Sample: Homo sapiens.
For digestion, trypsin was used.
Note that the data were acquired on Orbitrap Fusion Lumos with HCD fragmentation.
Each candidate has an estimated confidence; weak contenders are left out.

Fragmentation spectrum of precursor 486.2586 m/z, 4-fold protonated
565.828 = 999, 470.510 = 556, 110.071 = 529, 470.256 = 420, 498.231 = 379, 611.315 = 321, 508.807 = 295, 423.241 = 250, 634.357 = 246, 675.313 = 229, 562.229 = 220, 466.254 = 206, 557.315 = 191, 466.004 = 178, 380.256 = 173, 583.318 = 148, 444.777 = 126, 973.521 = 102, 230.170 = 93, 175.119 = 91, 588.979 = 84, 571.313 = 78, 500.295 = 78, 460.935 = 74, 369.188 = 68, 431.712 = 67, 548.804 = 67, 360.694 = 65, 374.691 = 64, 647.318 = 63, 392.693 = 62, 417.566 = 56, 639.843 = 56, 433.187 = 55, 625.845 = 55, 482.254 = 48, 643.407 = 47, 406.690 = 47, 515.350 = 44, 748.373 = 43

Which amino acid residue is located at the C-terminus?
Arginine (R)

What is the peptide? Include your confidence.
RM[Oxidation]EELHNQEVQK[TMT6plex]R
Estimated confidence: 0.99
Alternatives: none

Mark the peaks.
110.071 (immonium H); 175.119 (y(1)+); 230.170 (tag ion); 369.188 (b(3)-CH4SO+); 380.256 (y(4)++); 406.690 (b(6)++); 423.241 (y(8)+++); 433.187 (b(3)+); 444.777 (y(5)++); 460.935 (y(9)+++); 470.256 (prec-CH4SO++++); 470.510 (prec-CH4SO++++ iso1); 498.231 (b(4)-CH4SO+); 500.295 (y(6)-NH3++); 508.807 (y(6)++); 515.350 (y(2)-NH3+); 557.315 (y(7)-NH3++); 562.229 (b(4)+); 565.828 (y(7)++); 611.315 (b(5)-CH4SO+); 625.845 (y(8)-NH3++); 634.357 (y(8)++); 643.407 (y(3)-NH3+); 647.318 (a(5)+); 675.313 (b(5)+); 748.373 (b(6)-CH4SO+)

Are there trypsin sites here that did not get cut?
No cut occurred after R1 and K12, so the count is 2.

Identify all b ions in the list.
b3, b4, b5 and b6.

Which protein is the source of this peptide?
Non-POU domain-containing octamer-binding protein (NONO, Q15233), residues 325 to 337.